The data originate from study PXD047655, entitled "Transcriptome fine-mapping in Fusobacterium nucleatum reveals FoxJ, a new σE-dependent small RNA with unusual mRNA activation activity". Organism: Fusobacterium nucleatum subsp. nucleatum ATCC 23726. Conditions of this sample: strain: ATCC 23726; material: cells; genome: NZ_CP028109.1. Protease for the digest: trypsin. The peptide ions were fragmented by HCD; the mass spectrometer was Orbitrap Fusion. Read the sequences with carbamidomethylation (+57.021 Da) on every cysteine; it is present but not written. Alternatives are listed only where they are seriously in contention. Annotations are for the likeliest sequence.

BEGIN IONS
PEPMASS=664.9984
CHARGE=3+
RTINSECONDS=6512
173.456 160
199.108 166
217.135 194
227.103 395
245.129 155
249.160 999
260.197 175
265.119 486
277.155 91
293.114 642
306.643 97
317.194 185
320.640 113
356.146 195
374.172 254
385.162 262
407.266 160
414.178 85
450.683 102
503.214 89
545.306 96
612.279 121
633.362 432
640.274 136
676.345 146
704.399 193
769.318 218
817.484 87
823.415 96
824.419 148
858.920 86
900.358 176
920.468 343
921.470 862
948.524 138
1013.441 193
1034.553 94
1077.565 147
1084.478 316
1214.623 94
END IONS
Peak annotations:
249.160: a2
260.197: y2
277.155: b2
356.146: int(PEE)
374.172: int(EML)
407.266: y3
414.178: int(EFH)
503.214: int(PEEF)
633.362: y5
640.274: int(PEEFH)
704.399: y6
769.318: int(PEEFHE)
817.484: y7
858.920: y14 2+
948.524: y8
1077.565: y9
1214.623: y10
Proposed sequence: YIPEEFHEMLAPEFLK
Probability correct: 0.99
Modifications: none
Chemical formula: C95H137N19O26S
Calculated mass: 1991.9703 Da
Error: +1.5 ppm
Share of listed intensity explained: 39%
Bond coverage: 9 of 15
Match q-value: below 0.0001
From protein: Urocanate hydratase (hutU, D5RDU2)
Order not fixed by the main ion series: Y1-I2, P3-F6, P12-E13, L15-K16